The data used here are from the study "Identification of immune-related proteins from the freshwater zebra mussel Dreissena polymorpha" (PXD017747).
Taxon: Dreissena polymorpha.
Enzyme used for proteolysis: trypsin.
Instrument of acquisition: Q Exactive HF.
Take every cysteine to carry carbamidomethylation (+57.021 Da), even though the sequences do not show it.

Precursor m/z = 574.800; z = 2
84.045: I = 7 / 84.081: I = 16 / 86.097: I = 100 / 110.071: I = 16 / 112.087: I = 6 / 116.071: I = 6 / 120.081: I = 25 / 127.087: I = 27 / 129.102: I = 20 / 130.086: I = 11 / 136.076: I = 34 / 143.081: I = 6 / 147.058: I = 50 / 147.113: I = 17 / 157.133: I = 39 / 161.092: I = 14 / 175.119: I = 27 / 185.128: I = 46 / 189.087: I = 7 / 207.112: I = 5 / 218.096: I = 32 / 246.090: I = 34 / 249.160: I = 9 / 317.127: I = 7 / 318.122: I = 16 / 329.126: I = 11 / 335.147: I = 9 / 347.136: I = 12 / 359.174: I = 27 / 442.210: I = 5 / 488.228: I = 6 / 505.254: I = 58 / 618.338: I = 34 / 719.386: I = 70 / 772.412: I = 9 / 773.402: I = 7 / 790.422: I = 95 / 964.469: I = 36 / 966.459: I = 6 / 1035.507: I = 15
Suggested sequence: MNLAITGLCR
Estimated confidence: fair, 75%
Alternatives: MNLATIGLCR - speculative, 25%
The order of two neighbouring residues is in doubt.
Measured neutral mass: 1147.585 Da
Peaks accounted for under the best match: {"86.097": "imm(L/I)", "112.087": "imm(R-NH3)", "157.133": "int. LA-CO", "175.119": "y1", "185.128": "int. LA", "218.096": "a2", "246.090": "b2", "318.122": "y2-NH3", "335.147": "y2", "359.174": "b3", "488.228": "y4-NH3", "505.254": "y4", "719.386": "y6", "772.412": "y7-H2O", "773.402": "y7-NH3", "790.422": "y7"}